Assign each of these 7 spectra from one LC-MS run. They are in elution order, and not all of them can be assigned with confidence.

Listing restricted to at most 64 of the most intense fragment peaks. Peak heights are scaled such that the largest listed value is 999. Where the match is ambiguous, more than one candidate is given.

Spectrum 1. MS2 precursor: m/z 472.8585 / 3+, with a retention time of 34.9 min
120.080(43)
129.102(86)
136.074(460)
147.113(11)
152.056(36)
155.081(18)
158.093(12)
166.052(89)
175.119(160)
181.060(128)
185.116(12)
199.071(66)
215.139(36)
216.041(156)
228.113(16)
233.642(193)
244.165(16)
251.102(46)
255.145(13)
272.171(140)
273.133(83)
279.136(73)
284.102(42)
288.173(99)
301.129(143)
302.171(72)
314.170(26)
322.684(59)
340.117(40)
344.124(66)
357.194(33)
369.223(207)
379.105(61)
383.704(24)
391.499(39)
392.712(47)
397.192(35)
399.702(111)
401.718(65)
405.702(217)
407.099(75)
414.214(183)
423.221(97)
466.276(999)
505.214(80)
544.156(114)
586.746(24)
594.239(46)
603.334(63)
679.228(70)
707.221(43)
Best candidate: EDYY[+79.9663]YHPPPR [likely]; else EDY[+79.9663]YYHPPPR [unlikely]; else EDYYY[+79.9663]HPPPR [unlikely]
Explained peaks (top candidate): [(136.07, "imm. Y"), (158.09, "y1-NH3"), (175.12, "y1"), (185.12, "y3 2+"), (216.04, "imm. Y(ph)"), (233.64, "y4 2+"), (255.15, "y2-NH3"), (272.17, "y2"), (273.13, "int(YH-CO)"), (301.13, "int(YH)"), (302.17, "y5 2+"), (369.22, "y3"), (379.11, "int(YY[+79.9663]-CO)"), (383.70, "y6 2+"), (391.50, "y8 3+"), (407.10, "int(YY[+79.9663])"), (466.28, "y4"), (505.21, "y7 2+"), (544.16, "int(Y[+79.9663]YH)"), (586.75, "y8 2+"), (603.33, "y5"), (707.22, "int(YY[+79.9663]YH)")]

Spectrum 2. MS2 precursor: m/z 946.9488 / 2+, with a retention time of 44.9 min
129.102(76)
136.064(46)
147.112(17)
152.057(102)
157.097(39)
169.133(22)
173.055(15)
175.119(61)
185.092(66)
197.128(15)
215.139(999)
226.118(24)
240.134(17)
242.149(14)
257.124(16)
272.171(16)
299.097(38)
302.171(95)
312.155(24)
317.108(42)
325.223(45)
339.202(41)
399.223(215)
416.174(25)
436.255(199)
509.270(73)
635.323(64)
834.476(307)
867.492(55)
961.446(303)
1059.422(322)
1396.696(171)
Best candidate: LQQQHS[+79.9663]EQPPLQPSPV [probable]
Explained peaks: [(157.10, "int(PS-CO)"), (185.09, "int(PS)"), (197.13, "y2-H2O"), (215.14, "y2"), (226.12, "int(QP)"), (242.15, "b2"), (257.12, "int(QQ)"), (302.17, "y3"), (339.20, "int(PLQ)"), (399.22, "y4"), (436.26, "int(QPPL)"), (509.27, "y5-H2O"), (635.32, "b5"), (834.48, "y8"), (961.45, "b8-H3PO4"), (1059.42, "b8"), (1396.70, "b12-H3PO4")]

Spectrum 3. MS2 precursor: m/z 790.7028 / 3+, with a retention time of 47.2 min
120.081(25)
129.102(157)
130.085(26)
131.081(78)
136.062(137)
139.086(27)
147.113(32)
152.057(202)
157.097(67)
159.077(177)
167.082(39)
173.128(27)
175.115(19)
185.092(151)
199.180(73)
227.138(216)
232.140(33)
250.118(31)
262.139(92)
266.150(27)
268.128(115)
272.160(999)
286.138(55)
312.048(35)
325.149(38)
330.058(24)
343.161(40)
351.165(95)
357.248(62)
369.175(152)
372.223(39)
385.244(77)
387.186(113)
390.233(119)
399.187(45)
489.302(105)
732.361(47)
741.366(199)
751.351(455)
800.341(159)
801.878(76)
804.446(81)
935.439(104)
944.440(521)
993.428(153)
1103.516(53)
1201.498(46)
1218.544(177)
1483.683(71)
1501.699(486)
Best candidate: SAIIPSTTPSVDS[+79.9663]DDESVVKDK [probable]; else SAIIPSTTPSVDSDDES[+79.9663]VVKDK [unlikely]
Explained peaks (top candidate): [(129.10, "y1-H2O"), (130.09, "y1-NH3"), (131.08, "a2"), (147.11, "y1"), (157.10, "int(PS-CO)"), (159.08, "b2"), (167.08, "int(PS-H2O)"), (185.09, "int(PS)"), (262.14, "y2"), (268.13, "int(PST-H2O)"), (272.16, "b3"), (286.14, "int(PST)"), (357.25, "a4"), (372.22, "y3-H2O"), (385.24, "b4"), (387.19, "int(PSTT)"), (390.23, "y3"), (399.19, "int(PSVD)"), (489.30, "y4"), (751.35, "y14-H3PO4 2+"), (800.34, "y14 2+"), (801.88, "y15-H3PO4 2+"), (804.45, "y7"), (944.44, "y18-H3PO4 2+"), (993.43, "y18 2+"), (1103.52, "y10-H3PO4"), (1201.50, "y10"), (1218.54, "y11-H3PO4"), (1501.70, "y14-H3PO4")]

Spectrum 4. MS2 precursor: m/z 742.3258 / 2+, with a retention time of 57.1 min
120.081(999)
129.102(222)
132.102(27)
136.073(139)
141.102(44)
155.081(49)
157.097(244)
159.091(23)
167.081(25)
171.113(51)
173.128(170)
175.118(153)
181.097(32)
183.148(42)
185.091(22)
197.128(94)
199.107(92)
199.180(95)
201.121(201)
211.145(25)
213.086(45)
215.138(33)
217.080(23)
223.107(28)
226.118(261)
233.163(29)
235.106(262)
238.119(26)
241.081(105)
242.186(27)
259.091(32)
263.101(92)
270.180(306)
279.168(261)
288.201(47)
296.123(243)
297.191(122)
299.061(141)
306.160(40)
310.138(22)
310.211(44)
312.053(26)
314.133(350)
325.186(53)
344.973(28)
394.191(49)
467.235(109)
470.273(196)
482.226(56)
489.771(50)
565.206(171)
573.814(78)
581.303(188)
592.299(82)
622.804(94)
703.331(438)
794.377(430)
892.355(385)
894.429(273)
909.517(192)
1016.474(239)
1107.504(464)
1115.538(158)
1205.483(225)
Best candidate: SGS[+79.9663]PRPTEPTDFL [possible]; else S[+79.9663]GSPRPTEPTDFL [unlikely]
Explained peaks (top candidate): [(120.08, "imm. F"), (132.10, "y1"), (279.17, "y2"), (296.12, "int(PTD-H2O)"), (314.13, "int(PTD)"), (394.19, "y3"), (467.24, "b5-H3PO4"), (565.21, "b5"), (581.30, "int(PRPTE)"), (592.30, "y5"), (703.33, "y6-H2O"), (794.38, "b8-H3PO4"), (892.36, "b8"), (1107.50, "b11-H3PO4"), (1205.48, "b11")]

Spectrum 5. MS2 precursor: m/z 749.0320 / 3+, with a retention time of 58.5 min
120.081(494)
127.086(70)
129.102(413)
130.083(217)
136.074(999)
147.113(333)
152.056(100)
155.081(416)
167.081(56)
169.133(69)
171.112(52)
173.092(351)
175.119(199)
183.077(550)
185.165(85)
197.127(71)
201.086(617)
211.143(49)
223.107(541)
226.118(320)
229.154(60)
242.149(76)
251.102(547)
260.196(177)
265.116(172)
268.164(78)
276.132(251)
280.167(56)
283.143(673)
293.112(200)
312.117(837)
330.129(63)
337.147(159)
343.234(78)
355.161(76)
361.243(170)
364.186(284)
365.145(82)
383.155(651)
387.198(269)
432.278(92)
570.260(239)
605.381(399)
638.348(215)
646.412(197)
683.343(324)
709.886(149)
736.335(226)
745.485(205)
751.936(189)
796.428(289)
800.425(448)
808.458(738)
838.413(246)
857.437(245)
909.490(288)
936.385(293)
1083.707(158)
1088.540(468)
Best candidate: EAEAMNYEGS[+79.9663]PIKVTLATLK [confident]
Explained peaks: [(129.10, "y1-H2O"), (136.07, "imm. Y"), (147.11, "y1"), (173.09, "a2"), (183.08, "b2-H2O"), (201.09, "b2"), (211.14, "int(PI)"), (260.20, "y2"), (265.12, "int(YE-CO)"), (293.11, "int(YE)"), (312.12, "b3-H2O"), (330.13, "b3"), (343.23, "y3-H2O"), (361.24, "y3"), (383.16, "b4-H2O"), (432.28, "y4"), (605.38, "y12-H3PO4 2+"), (646.41, "y6"), (709.89, "y13-H2O 2+"), (745.49, "y7"), (800.43, "y14 2+"), (808.46, "y15-H3PO4 2+"), (857.44, "y15 2+"), (909.49, "y17-H3PO4 2+"), (1083.71, "y10")]

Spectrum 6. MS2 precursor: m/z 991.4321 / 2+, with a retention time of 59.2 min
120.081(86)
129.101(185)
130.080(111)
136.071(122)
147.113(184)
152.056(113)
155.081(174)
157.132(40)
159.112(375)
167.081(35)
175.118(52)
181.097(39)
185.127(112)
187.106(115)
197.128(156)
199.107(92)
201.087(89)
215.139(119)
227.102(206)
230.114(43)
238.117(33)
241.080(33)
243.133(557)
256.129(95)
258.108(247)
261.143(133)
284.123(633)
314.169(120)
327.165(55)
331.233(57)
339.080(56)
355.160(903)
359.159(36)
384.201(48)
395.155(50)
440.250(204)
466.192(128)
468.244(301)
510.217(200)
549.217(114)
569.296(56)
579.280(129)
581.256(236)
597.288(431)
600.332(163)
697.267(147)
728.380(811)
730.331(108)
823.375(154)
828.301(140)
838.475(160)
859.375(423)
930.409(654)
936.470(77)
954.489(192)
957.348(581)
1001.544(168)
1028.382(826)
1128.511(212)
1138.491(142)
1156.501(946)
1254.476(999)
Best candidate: RGSTS[+79.9663]GAMEAPEPGEALEL [possible]; else RGS[+79.9663]TSGAMEAPEPGEALEL [unlikely]; else RGST[+79.9663]SGAMEAPEPGEALEL [unlikely]
Explained peaks (top candidate): [(155.08, "int(PG)"), (157.13, "int(AL-CO)"), (185.13, "int(AL)"), (199.11, "int(PE-CO)"), (201.09, "int(EA)"), (227.10, "int(PE)"), (243.13, "y2-H2O"), (258.11, "int(GEA)"), (261.14, "y2"), (284.12, "int(EPG)"), (314.17, "int(EAL)"), (355.16, "int(PGEA)"), (384.20, "b4-H2O"), (468.24, "int(PGEAL)"), (510.22, "int(PEPGE)"), (581.26, "int(PEPGEA)"), (597.29, "int(PGEALE)"), (697.27, "b7"), (728.38, "y7"), (730.33, "b8-H3PO4"), (828.30, "b8"), (859.38, "b9-H3PO4"), (930.41, "b10-H3PO4"), (936.47, "y9-H2O"), (957.35, "b9"), (1028.38, "b10"), (1156.50, "b12-H3PO4"), (1254.48, "b12")]

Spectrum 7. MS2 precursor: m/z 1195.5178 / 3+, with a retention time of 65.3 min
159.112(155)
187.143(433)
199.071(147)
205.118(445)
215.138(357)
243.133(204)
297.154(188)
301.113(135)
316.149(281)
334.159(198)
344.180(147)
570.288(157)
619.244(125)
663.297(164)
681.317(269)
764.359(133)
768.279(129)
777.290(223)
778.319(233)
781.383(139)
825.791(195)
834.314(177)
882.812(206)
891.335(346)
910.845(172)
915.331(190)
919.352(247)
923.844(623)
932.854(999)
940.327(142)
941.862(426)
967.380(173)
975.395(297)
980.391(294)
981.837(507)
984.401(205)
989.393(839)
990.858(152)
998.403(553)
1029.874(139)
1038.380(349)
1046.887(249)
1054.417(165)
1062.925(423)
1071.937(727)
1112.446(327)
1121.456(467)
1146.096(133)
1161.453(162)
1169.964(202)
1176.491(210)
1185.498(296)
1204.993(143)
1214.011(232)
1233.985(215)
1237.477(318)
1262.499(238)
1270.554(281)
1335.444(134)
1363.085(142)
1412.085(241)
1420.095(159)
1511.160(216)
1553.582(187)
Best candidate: DQGS[+79.9663]RHDSEQDNSDNNTIFVQGLGENVTIESV [probable]; else DQGSRHDS[+79.9663]EQDNSDNNTIFVQGLGENVTIESV [unlikely]
Explained peaks (top candidate): [(187.14, "int(TI-CO)"), (205.12, "y2"), (215.14, "int(TI)"), (243.13, "int(IE)"), (301.11, "b3"), (316.15, "y3-H2O"), (334.16, "y3"), (344.18, "int(TIE)"), (619.24, "b11-H3PO4 2+"), (663.30, "b6-H3PO4"), (777.29, "b14-H3PO4 2+"), (778.32, "b7-H3PO4"), (834.31, "b15-H3PO4 2+"), (891.34, "b16-H3PO4 2+"), (940.33, "b16 2+"), (941.86, "b17-H3PO4 2+"), (981.84, "b17-H2O 2+"), (990.86, "b17 2+"), (998.40, "b18-H3PO4 2+"), (1038.38, "b18-H2O 2+"), (1071.94, "b19-H3PO4 2+"), (1121.46, "b20-H3PO4 2+"), (1161.45, "b20-H2O 2+"), (1185.50, "b21-H3PO4 2+"), (1214.01, "b22-H3PO4 2+"), (1237.48, "b11-H3PO4"), (1270.55, "b23-H3PO4 2+"), (1335.44, "b11"), (1553.58, "b14-H3PO4")]

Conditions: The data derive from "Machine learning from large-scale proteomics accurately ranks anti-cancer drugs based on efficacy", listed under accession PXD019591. The sample was prepared from Homo sapiens. Conditions of this sample: material: cancer cell line. Digestion enzyme: trypsin. Instrument | Q Exactive Plus.